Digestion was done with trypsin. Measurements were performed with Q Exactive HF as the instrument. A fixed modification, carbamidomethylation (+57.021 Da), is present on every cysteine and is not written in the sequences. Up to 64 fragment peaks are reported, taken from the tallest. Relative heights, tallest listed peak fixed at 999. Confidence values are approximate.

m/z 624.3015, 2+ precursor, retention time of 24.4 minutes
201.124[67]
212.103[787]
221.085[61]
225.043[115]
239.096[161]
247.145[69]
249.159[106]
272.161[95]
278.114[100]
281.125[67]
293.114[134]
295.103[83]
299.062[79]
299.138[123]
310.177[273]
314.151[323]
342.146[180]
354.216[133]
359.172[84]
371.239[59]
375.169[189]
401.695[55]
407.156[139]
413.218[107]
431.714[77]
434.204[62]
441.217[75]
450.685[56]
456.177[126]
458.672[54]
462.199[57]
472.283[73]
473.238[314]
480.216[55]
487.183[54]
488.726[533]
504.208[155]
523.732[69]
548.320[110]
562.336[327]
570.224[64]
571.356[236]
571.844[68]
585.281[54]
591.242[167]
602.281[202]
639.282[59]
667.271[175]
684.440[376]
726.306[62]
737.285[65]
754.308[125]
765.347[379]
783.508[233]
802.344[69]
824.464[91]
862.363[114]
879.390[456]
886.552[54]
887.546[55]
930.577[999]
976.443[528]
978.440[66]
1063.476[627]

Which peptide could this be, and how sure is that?
AISPNYEYYK (99%)

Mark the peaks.
y2 +YK (310.177); y3 +Y (473.238); y4 +E (602.281); y5 +Y (765.347); y6 +N (879.390); y7 +P (976.443); y7++ (488.726); y8 +S (1063.476); b3 +AIS (272.161); y6-NH3 (862.363); y7-NH3++ (480.216); y8-NH3++ (523.732); internal-SPN-H2O (281.125); internal-SPN (299.138); internal-PNY (375.169); internal-NYE (407.156); internal-YEY (456.177); internal-SPNY (462.199); internal-PNYE (504.208); internal-NYEY (570.224); internal-PNYEY (667.271)